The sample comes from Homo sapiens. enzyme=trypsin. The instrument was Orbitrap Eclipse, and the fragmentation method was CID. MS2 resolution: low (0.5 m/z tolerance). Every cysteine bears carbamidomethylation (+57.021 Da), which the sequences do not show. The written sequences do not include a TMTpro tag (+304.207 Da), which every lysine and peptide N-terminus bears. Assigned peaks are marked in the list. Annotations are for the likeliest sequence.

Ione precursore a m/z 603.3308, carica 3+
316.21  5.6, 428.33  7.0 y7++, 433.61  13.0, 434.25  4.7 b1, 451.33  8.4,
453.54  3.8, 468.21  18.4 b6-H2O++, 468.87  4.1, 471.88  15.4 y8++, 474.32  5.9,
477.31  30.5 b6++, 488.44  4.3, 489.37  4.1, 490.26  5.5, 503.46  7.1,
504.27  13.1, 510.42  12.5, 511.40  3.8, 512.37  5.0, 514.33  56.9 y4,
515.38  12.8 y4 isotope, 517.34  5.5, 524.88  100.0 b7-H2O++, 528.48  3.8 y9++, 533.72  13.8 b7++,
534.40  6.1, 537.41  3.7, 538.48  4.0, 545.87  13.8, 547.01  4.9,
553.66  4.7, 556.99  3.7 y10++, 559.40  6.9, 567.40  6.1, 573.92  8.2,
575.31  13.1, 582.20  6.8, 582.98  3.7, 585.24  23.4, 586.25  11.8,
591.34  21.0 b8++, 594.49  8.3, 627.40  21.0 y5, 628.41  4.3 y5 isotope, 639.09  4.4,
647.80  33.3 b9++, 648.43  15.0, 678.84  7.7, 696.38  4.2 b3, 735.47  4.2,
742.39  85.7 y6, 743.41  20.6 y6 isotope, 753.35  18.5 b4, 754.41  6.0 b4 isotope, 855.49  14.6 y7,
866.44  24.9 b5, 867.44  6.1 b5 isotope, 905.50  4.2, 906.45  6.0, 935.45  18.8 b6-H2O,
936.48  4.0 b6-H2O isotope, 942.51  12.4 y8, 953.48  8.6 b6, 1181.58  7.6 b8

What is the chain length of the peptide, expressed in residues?
The peptide has 13 residues.

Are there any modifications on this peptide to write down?
None.

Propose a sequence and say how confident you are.
EDFGLSIDIPLER, very strong

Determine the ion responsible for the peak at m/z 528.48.
m/z 528.48 represents y9++, namely the last 9 residues (LSIDIPLER), charge 2+.

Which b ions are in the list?
b1, b3, b4, b5, b6, b7, b8 and b9.

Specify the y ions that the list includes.
y4, y5, y6, y7, y8, y9 and y10.

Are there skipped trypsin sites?
Missed cleavages: none.